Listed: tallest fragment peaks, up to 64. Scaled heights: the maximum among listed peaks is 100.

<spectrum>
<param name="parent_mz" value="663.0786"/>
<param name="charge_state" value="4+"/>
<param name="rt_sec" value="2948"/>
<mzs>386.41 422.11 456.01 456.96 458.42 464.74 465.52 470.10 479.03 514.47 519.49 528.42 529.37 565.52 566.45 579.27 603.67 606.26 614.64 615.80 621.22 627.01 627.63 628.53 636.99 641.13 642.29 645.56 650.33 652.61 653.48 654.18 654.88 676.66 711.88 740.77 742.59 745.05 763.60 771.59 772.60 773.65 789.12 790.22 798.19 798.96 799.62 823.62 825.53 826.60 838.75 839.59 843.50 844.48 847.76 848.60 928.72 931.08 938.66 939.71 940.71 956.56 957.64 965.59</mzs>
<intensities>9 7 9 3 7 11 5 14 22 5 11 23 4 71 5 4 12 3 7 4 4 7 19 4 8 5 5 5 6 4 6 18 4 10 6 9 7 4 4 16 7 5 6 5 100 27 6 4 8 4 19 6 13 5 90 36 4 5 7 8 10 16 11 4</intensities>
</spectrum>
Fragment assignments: 458.42 [y4], 771.59 [y7 +PTD], 386.41 [y7(2+)], 740.77 [y15(2+)], 798.19 [y16(2+) +N[+0.9840]], 847.76 [y17(2+) +V], 565.52 [y17(3+)], 636.99 [y19(3+) +TI], 627.63 [b6], 742.59 [b7 +D], 843.50 [b8 +T], 956.56 [b9 +I], 479.03 [b9(2+)], 528.42 [b10(2+) or a5], 676.66 [y13(2+) or b14-H2O(2+)], 628.53 [b6 13C], 772.60 [y7 13C], 844.48 [b8 13C], 957.64 [b9 13C]
Suggested sequence: FSHLAADTIVN[+0.9840]GAATSHLAPTDPADR
Confidence: probable, 90%
Chemical formula: C114H177N33O40 | Theoretical neutral mass: 2648.2831 Da | Taxon: Mus musculus

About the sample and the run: The sample material stems from Mus musculus. Sample conditions: run type: fraction series; material: brain; extract: whole proteome, in-gel tryptic digest; fraction: 4. The peptides result from digestion with trypsin. The mass spectrometer used was LTQ Orbitrap, with CID as the fragmentation method. Fragments were measured at unit resolution, so match them within 0.5 m/z.